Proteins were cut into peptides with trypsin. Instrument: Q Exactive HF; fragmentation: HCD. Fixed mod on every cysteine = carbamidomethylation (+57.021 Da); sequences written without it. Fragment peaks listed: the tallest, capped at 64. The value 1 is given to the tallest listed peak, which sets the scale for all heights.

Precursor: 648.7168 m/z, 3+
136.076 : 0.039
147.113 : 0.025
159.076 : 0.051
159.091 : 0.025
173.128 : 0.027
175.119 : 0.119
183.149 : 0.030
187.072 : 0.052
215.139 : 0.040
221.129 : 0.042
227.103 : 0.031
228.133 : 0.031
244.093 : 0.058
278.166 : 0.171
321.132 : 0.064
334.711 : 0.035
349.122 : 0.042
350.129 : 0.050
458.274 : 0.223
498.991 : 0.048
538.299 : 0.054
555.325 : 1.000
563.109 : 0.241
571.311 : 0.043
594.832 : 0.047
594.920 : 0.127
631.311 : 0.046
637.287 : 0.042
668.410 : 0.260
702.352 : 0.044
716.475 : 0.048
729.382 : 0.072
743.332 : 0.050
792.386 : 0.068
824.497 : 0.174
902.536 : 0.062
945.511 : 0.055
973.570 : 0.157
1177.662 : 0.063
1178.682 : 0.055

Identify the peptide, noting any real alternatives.
KIIFLTADAFGVLPPVSR
Reliability: 99%

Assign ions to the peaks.
  555.33 y5
  668.41 y6
  458.27 y4
  824.50 y8
  278.17 y5^2
  973.57 b9
  175.12 y1
  1177.66 b11
  902.54 b8
  538.30 y5-17
  187.07 int AD
  159.08 int AD-28
  716.48 b6
  221.13 y4-17^2
  215.14 int LT
  334.71 y6^2

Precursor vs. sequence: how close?
The calculated m/z equals 648.7154; accordingly, the error equals +2.1 ppm.

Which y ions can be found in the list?
y1, y4, y5, y6 and y8.

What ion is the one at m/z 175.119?
The peak at m/z 175.119 is the ion y1, which here means the last residue (R), charge 1+.